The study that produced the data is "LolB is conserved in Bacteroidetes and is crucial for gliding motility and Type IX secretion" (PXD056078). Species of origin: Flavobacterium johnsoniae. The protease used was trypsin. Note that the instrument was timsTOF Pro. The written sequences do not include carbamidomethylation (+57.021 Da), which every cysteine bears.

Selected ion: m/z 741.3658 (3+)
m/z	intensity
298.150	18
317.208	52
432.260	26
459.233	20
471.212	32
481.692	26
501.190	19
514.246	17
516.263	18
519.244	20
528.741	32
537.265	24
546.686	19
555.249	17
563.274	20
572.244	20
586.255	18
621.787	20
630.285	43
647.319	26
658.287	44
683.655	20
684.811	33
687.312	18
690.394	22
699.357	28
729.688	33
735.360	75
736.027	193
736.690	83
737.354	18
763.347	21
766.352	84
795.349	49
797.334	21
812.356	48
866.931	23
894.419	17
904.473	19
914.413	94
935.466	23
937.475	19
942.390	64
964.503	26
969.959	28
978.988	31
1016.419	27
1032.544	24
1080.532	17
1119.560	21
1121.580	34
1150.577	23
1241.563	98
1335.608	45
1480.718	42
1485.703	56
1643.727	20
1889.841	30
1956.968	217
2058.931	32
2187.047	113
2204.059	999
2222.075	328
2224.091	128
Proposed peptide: QHSHNAHFLADQFEKDGLK (fairly confident, 90%)
Calculated monoisotopic mass: 2221.0665 Da
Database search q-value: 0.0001
Protein: Methionine-gamma-lyase (SAMN05444388_106131, A0A1M5Q035)
Protein positions: 264-282
Order not shown by the fragments: Q1-H2, N5-H7, F8-L9, A10-D11, Q12-K19
Peak assignments: y8 = 964.503, y10 = 1150.577, y15^2 = 866.931, y16^2 = 935.466, y17 = 1956.968, y17^2 = 978.988, b7 = 812.356, y17-18^2 = 969.959, b5-18 = 586.255, b8-17 = 942.390, b8-18^2 = 471.212, b10-18^2 = 563.274, b11-17 = 1241.563, b12-18^2 = 684.811, b18-17 = 2058.931, p-18^3 = 735.360, p = 2222.075